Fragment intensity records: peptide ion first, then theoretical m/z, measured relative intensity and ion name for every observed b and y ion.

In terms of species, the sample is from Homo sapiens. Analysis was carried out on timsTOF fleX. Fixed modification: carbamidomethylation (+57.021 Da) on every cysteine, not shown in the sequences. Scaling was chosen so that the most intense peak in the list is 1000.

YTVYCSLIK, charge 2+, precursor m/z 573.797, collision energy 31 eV
mz:774.313, abundance:389, ion:b6
mz:783.407, abundance:76, ion:y6
mz:882.475, abundance:222, ion:y7
mz:887.397, abundance:299, ion:b7
mz:983.523, abundance:1000, ion:y8
mz:1000.481, abundance:250, ion:b8

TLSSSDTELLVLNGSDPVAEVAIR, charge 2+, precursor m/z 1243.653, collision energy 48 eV
mz:854.509, abundance:300, ion:y8
mz:934.436, abundance:743, ion:b9
mz:1047.520, abundance:514, ion:b10
mz:1113.590, abundance:143, ion:y11
mz:1146.589, abundance:1000, ion:b11

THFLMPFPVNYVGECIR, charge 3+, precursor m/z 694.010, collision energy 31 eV
mz:874.428, abundance:467, ion:b7
mz:896.429, abundance:103, ion:y7
mz:1010.472, abundance:1000, ion:y8
mz:1070.549, abundance:196, ion:b9
mz:1109.541, abundance:308, ion:y9

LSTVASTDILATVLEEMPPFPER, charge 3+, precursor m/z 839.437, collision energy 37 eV
mz:622.803, abundance:310, ion:y10(2+)
mz:758.379, abundance:1000, ion:y13(2+)
mz:775.383, abundance:169, ion:b8
mz:814.921, abundance:345, ion:y14(2+)
mz:871.463, abundance:225, ion:y15(2+)
mz:873.429, abundance:387, ion:y7
mz:888.467, abundance:162, ion:b9
mz:1001.551, abundance:380, ion:b10
mz:1002.471, abundance:296, ion:y8
mz:1072.589, abundance:303, ion:b11
mz:1108.069, abundance:345, ion:y20(2+)
mz:1131.514, abundance:85, ion:y9
mz:1173.636, abundance:310, ion:b12
mz:1385.789, abundance:275, ion:b14

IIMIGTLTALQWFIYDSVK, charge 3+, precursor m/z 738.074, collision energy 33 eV
mz:611.304, abundance:603, ion:y5
mz:724.388, abundance:721, ion:y6
mz:843.501, abundance:662, ion:b8
mz:871.456, abundance:721, ion:y7
mz:871.462, abundance:382, ion:y15(2+)
mz:914.538, abundance:529, ion:b9
mz:928.004, abundance:1000, ion:y16(2+)
mz:993.524, abundance:323, ion:y17(2+)
mz:1027.622, abundance:721, ion:b10
mz:1057.535, abundance:838, ion:y8
mz:1155.681, abundance:603, ion:b11

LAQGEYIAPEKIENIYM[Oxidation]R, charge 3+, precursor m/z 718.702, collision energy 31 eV
mz:828.427, abundance:938, ion:y13(2+)
mz:841.387, abundance:328, ion:y6
mz:921.459, abundance:672, ion:y15(2+)
mz:985.488, abundance:1000, ion:y16(2+)
mz:1021.007, abundance:781, ion:y17(2+)

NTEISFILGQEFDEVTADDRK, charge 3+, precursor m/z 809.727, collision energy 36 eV
mz:345.140, abundance:4, ion:b3
mz:545.257, abundance:13, ion:b5
mz:692.325, abundance:10, ion:b6
mz:726.834, abundance:9, ion:y12(2+)
mz:804.421, abundance:17, ion:y7
mz:805.409, abundance:15, ion:b7
mz:868.429, abundance:301, ion:y15(2+)
mz:918.493, abundance:32, ion:b8
mz:933.464, abundance:38, ion:y8
mz:941.963, abundance:264, ion:y16(2+)
mz:975.515, abundance:18, ion:b9
mz:985.479, abundance:1000, ion:y17(2+)
mz:1042.021, abundance:405, ion:y18(2+)
mz:1048.491, abundance:47, ion:y9
mz:1103.573, abundance:14, ion:b10
mz:1106.542, abundance:74, ion:y19(2+)
mz:1157.066, abundance:28, ion:y20(2+)
mz:1195.559, abundance:15, ion:y10
mz:1232.616, abundance:15, ion:b11